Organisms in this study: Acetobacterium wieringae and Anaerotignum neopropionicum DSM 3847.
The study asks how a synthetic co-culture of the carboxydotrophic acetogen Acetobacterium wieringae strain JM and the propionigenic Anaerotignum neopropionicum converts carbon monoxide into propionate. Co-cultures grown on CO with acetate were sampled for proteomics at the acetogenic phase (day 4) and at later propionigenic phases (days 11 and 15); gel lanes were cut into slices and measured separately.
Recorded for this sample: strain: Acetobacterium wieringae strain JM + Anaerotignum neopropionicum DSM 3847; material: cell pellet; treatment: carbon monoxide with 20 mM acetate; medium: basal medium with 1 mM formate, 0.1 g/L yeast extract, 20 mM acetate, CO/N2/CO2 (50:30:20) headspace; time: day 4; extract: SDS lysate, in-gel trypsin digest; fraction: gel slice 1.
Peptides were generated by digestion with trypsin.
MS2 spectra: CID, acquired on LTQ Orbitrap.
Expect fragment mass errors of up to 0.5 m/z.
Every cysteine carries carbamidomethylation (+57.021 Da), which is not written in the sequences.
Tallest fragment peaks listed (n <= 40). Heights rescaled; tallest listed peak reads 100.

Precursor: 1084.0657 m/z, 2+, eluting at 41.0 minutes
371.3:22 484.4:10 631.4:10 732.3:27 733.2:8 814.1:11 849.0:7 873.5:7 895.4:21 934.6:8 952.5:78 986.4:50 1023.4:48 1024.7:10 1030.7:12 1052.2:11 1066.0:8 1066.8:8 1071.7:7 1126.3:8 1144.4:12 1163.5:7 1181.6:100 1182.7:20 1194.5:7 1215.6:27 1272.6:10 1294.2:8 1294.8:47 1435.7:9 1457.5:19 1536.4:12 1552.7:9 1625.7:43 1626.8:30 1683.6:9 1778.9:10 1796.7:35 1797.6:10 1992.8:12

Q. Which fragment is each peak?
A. 371.3 y3, 484.4 y4, 631.4 y5, 732.3 y6, 733.2 y6 13C, 849.0 y16++, 873.5 b8, 895.4 y7, 934.6 y8-H2O, 952.5 y8, 986.4 b9, 1023.4 y9, 1126.3 b11-H2O, 1144.4 b11, 1163.5 y11-H2O, 1181.6 y11, 1182.7 y11 13C, 1215.6 b12, 1272.6 b13, 1294.8 y12, 1435.7 b14, 1457.5 y13, 1536.4 b15, 1625.7 y15, 1626.8 y15 13C, 1683.6 b16, 1778.9 b17-H2O, 1796.7 b17, 1797.6 b17 13C, 1992.8 b19

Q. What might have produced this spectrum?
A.
- IELDAPAYISAAGYTM[+15.9949]LPVR (99%)

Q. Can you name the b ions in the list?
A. b8, b9, b11, b12, b13, b14, b15, b16, b17 and b19.

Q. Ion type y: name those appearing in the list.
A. y3, y4, y5, y6, y7, y8, y9, y11, y12, y13, y15 and y16.

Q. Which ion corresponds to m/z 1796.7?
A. m/z 1796.7 is labelled b17, which refers to the first 17 residues (IELDAPAYISAAGYTML), charge 1+.